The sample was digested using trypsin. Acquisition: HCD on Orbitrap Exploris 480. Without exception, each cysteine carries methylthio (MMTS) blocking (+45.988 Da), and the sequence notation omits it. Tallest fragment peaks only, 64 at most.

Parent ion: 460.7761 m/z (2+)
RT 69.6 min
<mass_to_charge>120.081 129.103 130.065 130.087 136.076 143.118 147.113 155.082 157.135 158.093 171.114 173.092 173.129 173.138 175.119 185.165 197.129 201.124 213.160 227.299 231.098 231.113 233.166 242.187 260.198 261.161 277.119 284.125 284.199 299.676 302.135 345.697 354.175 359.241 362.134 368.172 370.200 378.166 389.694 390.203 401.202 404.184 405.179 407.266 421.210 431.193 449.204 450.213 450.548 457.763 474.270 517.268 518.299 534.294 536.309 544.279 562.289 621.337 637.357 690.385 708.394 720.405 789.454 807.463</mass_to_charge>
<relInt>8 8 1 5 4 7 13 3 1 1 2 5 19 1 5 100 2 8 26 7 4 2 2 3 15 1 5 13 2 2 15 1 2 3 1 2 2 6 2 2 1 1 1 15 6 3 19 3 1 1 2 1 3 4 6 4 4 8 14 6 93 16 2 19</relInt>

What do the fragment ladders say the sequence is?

The precursor appears at m/z 460.7761 with charge 2+; its neutral mass is 919.538 Da.

y ladder, starting at 19.018 for water plus a proton, read from the C-terminus:
y1 147.113: +128.095 = K
y2 260.198: +113.085 = L/I
y3 407.266: +147.068 = F
y4 536.309: +129.043 = E
y5 637.357: +101.048 = T
y6 708.394: +71.037 = A
y7 807.463: +99.069 = V
From the end of the y ladder to the whole peptide (MH+): 113.08 = L/I

b fragments, read from the N-terminus, starting with one proton (1.007):
b2 213.160: +212.153 = a gap consistent with L/I + V
b3 284.199: +71.039 = A

So the match is LVATEFLK, and its mass works out to 919.538 Da. The steps do not tell L from I, so the letters chosen there are not shown by the ladders.

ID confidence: 99%
Assignments: [(185.165, "a2"), (708.394, "y6"), (213.160, "b2"), (449.204, "ATEF internal"), (807.463, "y7"), (260.198, "y2"), (302.135, "ATE internal"), (407.266, "y3"), (637.357, "y5"), (147.113, "y1"), (284.125, "ATE-H2O internal"), (120.081, "Imm-F"), (129.103, "y1-H2O"), (143.118, "VA-CO internal"), (536.309, "y4"), (690.385, "y6-H2O"), (378.166, "TEF internal"), (173.092, "AT internal"), (130.087, "y1-NH3"), (277.119, "EF internal"), (231.098, "TE internal"), (242.187, "y2-H2O"), (155.082, "AT-H2O internal"), (518.299, "y4-H2O"), (171.114, "VA internal"), (233.166, "FL-CO internal"), (789.454, "y7-H2O"), (284.199, "b3"), (390.203, "EFL internal"), (345.697, "y6-H2O++"), (261.161, "FL internal"), (401.202, "VATE internal")]